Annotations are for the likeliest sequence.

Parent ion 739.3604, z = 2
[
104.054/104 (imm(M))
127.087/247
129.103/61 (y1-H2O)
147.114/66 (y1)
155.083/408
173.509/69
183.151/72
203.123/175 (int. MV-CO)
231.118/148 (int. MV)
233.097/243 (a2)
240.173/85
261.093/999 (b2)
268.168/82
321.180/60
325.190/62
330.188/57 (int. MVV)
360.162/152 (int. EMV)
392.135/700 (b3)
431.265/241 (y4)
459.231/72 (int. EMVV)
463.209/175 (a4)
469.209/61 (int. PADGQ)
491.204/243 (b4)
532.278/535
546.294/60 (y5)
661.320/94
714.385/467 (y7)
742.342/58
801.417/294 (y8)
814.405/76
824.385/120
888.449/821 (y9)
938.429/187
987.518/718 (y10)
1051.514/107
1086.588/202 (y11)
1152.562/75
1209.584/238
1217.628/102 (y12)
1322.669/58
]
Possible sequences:
  MEMVVSSPADGQVK - 99%
Molecular formula: C61H104N16O22S2 | Theoretical neutral mass: 1476.6953 Da | Error: +7.4 ppm | Intensity explained: 70% | Cleavages seen: 9 of 13 | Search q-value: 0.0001 | Source protein: Pyruvate carboxylase 2 (PYC2, P32327) | Residues: 1137-1150 | Protein's organism: Saccharomyces cerevisiae | Precursor neutral mass: 1476.706 Da | Order not fixed by the main ion series: M1-E2, P8-A9, G11-V13

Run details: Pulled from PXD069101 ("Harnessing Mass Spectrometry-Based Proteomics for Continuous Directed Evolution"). The sample was sourced from Saccharomyces cerevisiae. Enzyme used for proteolysis: trypsin. Fragmented by HCD.